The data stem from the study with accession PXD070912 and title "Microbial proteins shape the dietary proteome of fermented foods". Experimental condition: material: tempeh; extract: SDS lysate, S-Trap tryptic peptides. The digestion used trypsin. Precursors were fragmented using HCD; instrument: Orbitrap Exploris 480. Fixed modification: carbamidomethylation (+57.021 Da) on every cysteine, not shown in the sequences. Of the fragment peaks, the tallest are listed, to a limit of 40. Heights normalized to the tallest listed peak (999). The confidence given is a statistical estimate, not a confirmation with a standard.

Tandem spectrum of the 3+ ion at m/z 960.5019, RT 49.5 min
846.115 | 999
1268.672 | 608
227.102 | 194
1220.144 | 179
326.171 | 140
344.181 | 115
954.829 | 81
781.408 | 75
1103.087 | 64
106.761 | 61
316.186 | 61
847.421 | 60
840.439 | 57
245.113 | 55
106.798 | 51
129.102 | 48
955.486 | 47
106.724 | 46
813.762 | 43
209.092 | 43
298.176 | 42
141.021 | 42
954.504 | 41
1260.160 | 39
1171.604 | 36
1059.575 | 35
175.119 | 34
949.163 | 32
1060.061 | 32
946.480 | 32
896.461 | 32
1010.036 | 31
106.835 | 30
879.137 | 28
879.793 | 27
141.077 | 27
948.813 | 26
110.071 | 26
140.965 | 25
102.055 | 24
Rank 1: [Acetyl]-TTVPPHSVQVHTTTHRYEAGVVPPAR (strong)
Formula: C127H199N39O38 | Theoretical neutral mass: 2878.4838 Da | Intensity explained: 78% | Backbone bonds with an ion: 9 of 25 | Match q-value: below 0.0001 | Order taken from the database: T1-T2, Q9-V10, H11-A25
Fragment ions: 846.115 y23+++, 1268.672 y23++, 227.102 b2-H2O, 1220.144 y22++, 326.171 b3-H2O, 344.181 b3, 954.829 prec-NH3+++, 1103.087 y20++, 316.186 a3, 245.113 b2, 298.176 int. TVP, 954.504 prec-H2O+++, 1260.160 b23-H2O++, 1171.604 y21++, 1059.575 y19++, 175.119 y1, 896.461 y16++, 1010.036 y18++, 879.137 y24+++, 110.071 Imm-H, 102.055 Imm-E